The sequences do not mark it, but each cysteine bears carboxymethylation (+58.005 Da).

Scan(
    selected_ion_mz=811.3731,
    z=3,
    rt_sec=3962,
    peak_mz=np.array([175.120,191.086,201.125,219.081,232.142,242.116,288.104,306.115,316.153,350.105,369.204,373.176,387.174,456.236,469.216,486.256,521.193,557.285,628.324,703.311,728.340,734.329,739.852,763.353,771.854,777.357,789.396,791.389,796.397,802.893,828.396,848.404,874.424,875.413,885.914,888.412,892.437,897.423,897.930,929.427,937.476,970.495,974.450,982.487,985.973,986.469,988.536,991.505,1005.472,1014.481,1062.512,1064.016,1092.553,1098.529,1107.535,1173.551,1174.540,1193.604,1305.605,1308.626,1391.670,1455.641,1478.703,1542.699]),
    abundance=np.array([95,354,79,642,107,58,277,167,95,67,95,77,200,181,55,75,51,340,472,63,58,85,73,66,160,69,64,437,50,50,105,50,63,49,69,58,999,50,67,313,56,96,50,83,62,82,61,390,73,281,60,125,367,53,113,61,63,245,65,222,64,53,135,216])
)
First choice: M[Oxidation]ASVGLSDISM[Oxidation]DTTVTYATSHGR - 0.99
Modifications: oxidation on M1 and oxidation on M11
Calculated monoisotopic mass: 2431.0995 Da
Error: -0.9 ppm
Backbone bonds with an ion: 21 of 22
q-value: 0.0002
Peak annotations: y1 at 175.12, a2 at 191.09, internal-LS at 201.13, b2 at 219.08, y2 at 232.14, b3-CH4SO at 242.12, b3-H2O at 288.10, b3 at 306.12, internal-LSD at 316.15, internal-SM[Oxidation]D at 350.11, y3 at 369.20, internal-GLSD at 373.18, b4-H2O at 387.17, y4 at 456.24, y5 at 557.29, y6 at 628.32, y13^2 at 728.34, y14-CH4SO^2 at 739.85, y14^2 at 771.85, b8 at 777.36, y7 at 791.39, y15-CH4SO^2 at 796.40, y15^2 at 828.40, y8-H2O at 874.42, y8-NH3 at 875.41, y16^2 at 885.91, y8 at 892.44, y17-CH4SO^2 at 897.42, y17-CH4SO^2 M+1 at 897.93, y17^2 at 929.43, y19-CH4SO^2 at 982.49, y18^2 at 985.97, y18^2 M+1 at 986.47, y9 at 991.51, y19-H2O^2 at 1005.47, y19^2 at 1014.48, y20^2 at 1064.02, y10 at 1092.55, y21-H2O^2 at 1098.53, y21^2 at 1107.54, y11 at 1193.60, y12 at 1308.63, y13-CH4SO at 1391.67, y14-CH4SO at 1478.70, y14 at 1542.70

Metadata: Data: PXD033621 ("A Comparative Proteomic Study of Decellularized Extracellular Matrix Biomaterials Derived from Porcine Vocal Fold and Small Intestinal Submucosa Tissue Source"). The material is from Sus scrofa. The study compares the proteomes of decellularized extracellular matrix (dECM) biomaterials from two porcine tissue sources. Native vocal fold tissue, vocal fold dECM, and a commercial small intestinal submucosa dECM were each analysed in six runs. The sample: material: small intestinal submucosa; treatment: decellularized (commercial). Protein digestion was performed with trypsin. The data come from Orbitrap Fusion.